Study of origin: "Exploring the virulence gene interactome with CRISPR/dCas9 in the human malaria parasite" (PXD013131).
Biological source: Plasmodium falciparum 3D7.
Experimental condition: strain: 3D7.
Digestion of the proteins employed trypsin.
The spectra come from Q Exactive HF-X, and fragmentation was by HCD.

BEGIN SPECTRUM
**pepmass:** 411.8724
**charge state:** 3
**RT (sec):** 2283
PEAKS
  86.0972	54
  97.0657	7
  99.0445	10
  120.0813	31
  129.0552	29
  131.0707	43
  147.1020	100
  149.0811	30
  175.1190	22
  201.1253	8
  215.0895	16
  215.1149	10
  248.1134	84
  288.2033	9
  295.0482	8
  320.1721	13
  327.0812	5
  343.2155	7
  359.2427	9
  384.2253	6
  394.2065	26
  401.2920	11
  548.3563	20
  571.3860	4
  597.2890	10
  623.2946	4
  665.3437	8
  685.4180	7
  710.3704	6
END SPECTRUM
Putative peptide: QSDAM(+15.99)HFLLR 0.99
Monoisotopic mass: 1232.5972 Da
Precursor mass error: -1.5 ppm
Intensity explained: 27%
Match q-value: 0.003
Residues the ladder does not order: Q1-M5
Fragment annotation: 175.1190: y1; 288.2033: y2; 401.2920: y3; 548.3563: y4; 685.4180: y5; 343.2155: y5++; 86.0972: imm L/I; 120.0813: imm F